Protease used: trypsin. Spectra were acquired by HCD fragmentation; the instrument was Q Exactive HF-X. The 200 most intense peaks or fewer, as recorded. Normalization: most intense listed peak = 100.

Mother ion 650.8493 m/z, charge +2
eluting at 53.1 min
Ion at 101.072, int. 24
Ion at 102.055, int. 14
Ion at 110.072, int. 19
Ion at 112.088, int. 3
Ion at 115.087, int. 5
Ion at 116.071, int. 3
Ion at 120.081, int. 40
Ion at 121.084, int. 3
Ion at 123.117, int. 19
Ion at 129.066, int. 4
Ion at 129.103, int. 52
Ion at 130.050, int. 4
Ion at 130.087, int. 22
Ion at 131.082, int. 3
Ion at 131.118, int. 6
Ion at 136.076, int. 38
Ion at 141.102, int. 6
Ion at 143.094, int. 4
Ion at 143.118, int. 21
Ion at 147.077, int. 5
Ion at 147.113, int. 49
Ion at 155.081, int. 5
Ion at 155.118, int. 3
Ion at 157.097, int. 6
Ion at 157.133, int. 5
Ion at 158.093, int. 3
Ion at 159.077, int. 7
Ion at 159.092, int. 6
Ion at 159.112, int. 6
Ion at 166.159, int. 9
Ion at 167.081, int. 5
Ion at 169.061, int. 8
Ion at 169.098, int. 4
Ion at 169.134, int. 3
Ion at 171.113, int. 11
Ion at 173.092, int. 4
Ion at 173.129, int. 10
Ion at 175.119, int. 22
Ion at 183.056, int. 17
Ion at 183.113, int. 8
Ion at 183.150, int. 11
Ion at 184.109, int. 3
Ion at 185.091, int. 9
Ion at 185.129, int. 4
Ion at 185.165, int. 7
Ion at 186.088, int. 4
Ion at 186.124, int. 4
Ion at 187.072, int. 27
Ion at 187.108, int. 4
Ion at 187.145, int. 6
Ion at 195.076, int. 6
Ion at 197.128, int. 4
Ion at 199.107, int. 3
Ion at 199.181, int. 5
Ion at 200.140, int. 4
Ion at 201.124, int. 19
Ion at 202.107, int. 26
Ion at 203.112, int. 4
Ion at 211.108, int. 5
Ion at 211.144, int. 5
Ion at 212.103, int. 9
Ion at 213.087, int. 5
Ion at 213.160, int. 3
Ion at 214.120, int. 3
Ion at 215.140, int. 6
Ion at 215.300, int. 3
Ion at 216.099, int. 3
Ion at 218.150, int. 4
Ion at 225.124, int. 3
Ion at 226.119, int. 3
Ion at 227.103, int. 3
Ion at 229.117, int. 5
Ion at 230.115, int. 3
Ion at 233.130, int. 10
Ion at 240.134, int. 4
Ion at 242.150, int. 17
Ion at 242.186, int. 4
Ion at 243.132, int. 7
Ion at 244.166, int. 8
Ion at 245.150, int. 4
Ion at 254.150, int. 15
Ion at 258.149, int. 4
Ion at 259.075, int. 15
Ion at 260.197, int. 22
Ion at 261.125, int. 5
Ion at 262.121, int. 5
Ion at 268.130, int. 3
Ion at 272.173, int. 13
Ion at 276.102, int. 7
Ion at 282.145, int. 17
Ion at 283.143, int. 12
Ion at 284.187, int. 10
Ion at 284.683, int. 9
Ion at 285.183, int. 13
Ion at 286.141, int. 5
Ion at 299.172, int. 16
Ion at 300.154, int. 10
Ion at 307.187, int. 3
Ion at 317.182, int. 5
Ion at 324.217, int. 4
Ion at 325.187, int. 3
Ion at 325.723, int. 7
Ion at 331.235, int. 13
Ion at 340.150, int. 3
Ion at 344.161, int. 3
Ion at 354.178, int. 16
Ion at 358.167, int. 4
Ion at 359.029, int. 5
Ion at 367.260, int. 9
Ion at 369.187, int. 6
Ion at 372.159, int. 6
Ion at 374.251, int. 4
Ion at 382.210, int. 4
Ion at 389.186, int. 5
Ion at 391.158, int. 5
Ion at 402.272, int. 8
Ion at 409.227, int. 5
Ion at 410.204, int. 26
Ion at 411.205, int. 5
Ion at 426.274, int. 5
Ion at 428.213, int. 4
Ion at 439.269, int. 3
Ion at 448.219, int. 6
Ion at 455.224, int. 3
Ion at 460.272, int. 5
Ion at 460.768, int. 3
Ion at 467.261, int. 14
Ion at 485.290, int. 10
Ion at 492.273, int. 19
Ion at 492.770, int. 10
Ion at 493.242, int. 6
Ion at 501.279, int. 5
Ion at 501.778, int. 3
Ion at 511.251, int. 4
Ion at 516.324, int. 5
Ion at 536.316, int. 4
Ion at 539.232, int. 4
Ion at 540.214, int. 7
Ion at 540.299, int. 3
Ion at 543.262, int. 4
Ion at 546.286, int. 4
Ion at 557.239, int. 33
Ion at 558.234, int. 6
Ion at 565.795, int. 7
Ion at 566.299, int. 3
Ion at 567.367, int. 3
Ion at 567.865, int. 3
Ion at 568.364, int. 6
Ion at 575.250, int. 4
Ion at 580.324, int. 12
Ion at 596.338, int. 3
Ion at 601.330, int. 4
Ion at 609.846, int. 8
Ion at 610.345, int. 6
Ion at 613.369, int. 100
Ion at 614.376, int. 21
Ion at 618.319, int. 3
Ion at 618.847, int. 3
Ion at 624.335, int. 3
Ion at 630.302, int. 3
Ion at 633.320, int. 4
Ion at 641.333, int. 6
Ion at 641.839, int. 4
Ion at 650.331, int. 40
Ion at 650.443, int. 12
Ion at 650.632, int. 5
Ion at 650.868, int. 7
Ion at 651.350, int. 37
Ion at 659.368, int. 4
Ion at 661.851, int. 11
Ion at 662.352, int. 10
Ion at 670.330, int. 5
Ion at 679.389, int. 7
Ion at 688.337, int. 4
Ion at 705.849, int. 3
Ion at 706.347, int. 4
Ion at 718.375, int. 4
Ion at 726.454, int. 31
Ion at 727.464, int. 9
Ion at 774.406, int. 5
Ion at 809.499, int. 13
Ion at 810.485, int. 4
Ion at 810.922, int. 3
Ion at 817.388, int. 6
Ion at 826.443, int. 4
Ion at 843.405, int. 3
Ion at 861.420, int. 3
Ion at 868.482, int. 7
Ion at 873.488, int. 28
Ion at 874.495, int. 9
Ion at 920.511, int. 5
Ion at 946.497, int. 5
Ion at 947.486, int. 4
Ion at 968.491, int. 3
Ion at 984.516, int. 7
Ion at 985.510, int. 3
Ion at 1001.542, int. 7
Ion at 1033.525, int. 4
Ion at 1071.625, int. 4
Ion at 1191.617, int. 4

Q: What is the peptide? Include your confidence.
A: EGLQM(ox)LPNAALK
Certainty: near certain

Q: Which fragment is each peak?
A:
* 101.072 = Q immonium
* 102.055 = a1
* 129.103 = y1-H2O
* 130.087 = y1-NH3
* 147.113 = y1
* 159.077 = a2
* 169.061 = b2-H2O
* 187.072 = b2
* 242.186 = y2-H2O
* 260.197 = y2
* 282.145 = b3-H2O
* 283.143 = internal PNA
* 299.172 = internal GLQ
* 300.154 = b3
* 307.187 = y6(2+)
* 325.187 = internal LPN
* 331.235 = y3
* 354.178 = internal PNAA
* 389.186 = internal LQM(ox)
* 402.272 = y4
* 410.204 = b4-H2O
* 411.205 = b4-H2O M+1
* 428.213 = b4
* 467.261 = internal PNAAL
* 501.279 = y9(2+)
* 501.778 = y9(2+) M+1
* 511.251 = b5-CH4SO
* 557.239 = b5-H2O
* 575.250 = b5
* 596.338 = y6-NH3
* 613.369 = y6
* 614.376 = y6 M+1
* 624.335 = b6-CH4SO
* 670.330 = b6-H2O
* 688.337 = b6
* 726.454 = y7
* 727.464 = y7 M+1
* 873.488 = y8
* 874.495 = y8 M+1
* 984.516 = y9-NH3
* 1001.542 = y9

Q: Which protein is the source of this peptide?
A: Protoporphyrinogen oxidase (PPX, D7FU83), residues 288 to 299.

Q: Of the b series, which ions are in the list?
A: b2, b3, b4, b5 and b6.

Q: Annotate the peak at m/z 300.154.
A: The ion b3 accounts for m/z 300.154: the first 3 residues (EGL), charge 1+.

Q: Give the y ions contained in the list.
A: y1, y2, y3, y4, y6, y7, y8 and y9.